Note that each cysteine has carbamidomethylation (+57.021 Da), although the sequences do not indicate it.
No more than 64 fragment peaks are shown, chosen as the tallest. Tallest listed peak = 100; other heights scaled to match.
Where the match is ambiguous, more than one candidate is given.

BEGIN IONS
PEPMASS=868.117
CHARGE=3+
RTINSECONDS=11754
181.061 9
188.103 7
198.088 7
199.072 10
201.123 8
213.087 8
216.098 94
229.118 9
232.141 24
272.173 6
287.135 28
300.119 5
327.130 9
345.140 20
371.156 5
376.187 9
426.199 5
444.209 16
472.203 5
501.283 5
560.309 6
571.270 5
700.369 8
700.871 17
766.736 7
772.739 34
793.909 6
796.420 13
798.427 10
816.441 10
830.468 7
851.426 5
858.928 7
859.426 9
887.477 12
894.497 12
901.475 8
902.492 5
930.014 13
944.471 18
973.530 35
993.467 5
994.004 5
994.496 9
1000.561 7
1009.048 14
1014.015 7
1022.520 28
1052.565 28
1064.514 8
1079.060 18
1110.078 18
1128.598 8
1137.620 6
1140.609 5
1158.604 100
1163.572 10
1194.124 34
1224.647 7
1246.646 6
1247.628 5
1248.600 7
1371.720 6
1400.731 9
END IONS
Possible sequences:
* SQAPDSASAQFYIALRPLPELDGR, 90%
Molecular formula: C115H180N32O37; Monoisotopic mass: 2601.3187 Da; Cleavages seen: 10 of 23
Identified fragments: a2 = 188.103 | b2-H2O = 198.088 | b2-NH3 = 199.072 | internal-LD-CO = 201.123 | internal-PD = 213.087 | b2 = 216.098 | internal-LD = 229.118 | y2 = 232.141 | b3 = 287.135 | internal-PDS = 300.119 | internal-APDS = 371.156 | y21^3 = 772.739 | y22^3 = 796.420 | y14^2 = 830.468 | y15^2 = 894.497 | y16^2 = 930.014 | y17^2 = 973.530 | y18^2 = 1009.048 | y20^2 = 1110.078 | b21^2 = 1128.598 | y21^2 = 1158.604 | y22^2 = 1194.124

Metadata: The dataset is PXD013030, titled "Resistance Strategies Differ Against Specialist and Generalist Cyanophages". Sample details: organism: Synechococcus; treatment: cyanophage infection. Proteolytic enzyme: trypsin. Which instrument and fragmentation? Q Exactive and HCD.